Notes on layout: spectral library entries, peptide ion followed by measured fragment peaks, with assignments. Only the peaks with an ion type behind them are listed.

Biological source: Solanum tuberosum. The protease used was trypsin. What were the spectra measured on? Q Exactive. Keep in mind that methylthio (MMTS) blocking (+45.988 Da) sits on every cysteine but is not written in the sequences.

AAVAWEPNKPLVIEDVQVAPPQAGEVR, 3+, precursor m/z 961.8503
#1 159.092  8% (imm. W)
#2 171.113  5% (int. AV)
#3 175.120  7% (y1)
#4 226.121  5% (int. PQ)
#5 227.101  6% (int. EP)
#6 228.136  12% (int. VQ)
#7 242.150  20% (b3)
#8 274.188  11% (y2)
#9 313.186  15% (b4)
#10 340.197  12% (int. PNK)
#11 358.161  14% (int. IED)
#12 378.703  7% (y7^2)
#13 387.166  4% (int. AWE)
#14 427.231  32% (y8^2)
#15 442.227  5% (int. DVQV)
#16 457.229  5% (int. VIED)
#17 499.266  9% (b5)
#18 550.336  4% (int. PNKPL)
#19 580.269  4% (int. PPQAGE)
#20 628.308  15% (b6)
#21 649.403  15% (int. PNKPLV)
#22 756.400  11% (y7)
#23 817.431  6% (b15^2)
#24 836.430  7% (y8-NH3)
#25 853.453  100% (y8)
#26 924.490  50% (y9)
#27 1023.558  18% (y10)
#28 1134.598  5% (y11-NH3)
#29 1151.618  10% (y11)
#30 1276.704  8% (b12)
Confidence in the match: very high, 99%

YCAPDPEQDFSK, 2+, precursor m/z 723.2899
#1 120.082  23% (imm. F)
#2 129.101  55% (y1-H2O)
#3 130.085  20% (y1-NH3)
#4 136.077  100% (imm. Y)
#5 234.145  8% (y2)
#6 284.123  8% (int. APD)
#7 285.075  50% (a2)
#8 355.163  11% (int. PEQ)
#9 381.214  8% (y3)
#10 425.701  8% (y7^2)
#11 470.188  15% (int. DPEQ)
#12 496.243  8% (y4)
#13 531.742  8% (y9^2)
#14 624.297  10% (y5)
#15 850.394  80% (y7)
#16 965.420  11% (y8)
#17 1062.474  25% (y9)
#18 1133.510  6% (y10)
Confidence in the match: very high, 99%

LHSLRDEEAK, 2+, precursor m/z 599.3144
#1 110.072  59% (imm. H)
#2 129.102  69% (y1-H2O)
#3 130.085  35% (y1-NH3)
#4 147.112  51% (y1)
#5 218.150  54% (y2)
#6 223.153  31% (a2)
#7 225.098  7% (int. HS)
#8 251.150  86% (b2)
#9 329.178  10% (y3-H2O)
#10 338.183  8% (b3)
#11 476.232  10% (y4)
#12 481.739  7% (b8-H2O^2)
#13 490.749  34% (b8^2)
#14 534.265  15% (y9-NH3^2)
#15 542.773  30% (y9^2)
#16 590.303  8% (prec-H2O^2)
#17 722.394  13% (b6)
#18 730.334  14% (y6-NH3)
#19 823.448  7% (a7)
#20 851.436  13% (b7)
#21 860.448  12% (y7)
#22 929.464  21% (y8-H2O)
#23 930.446  6% (y8-NH3)
#24 947.479  100% (y8)
#25 952.486  18% (a8)
#26 962.466  6% (b8-H2O)
#27 980.484  77% (b8)
#28 1023.519  12% (a9)
#29 1051.516  19% (b9)
Confidence in the match: very high, 99%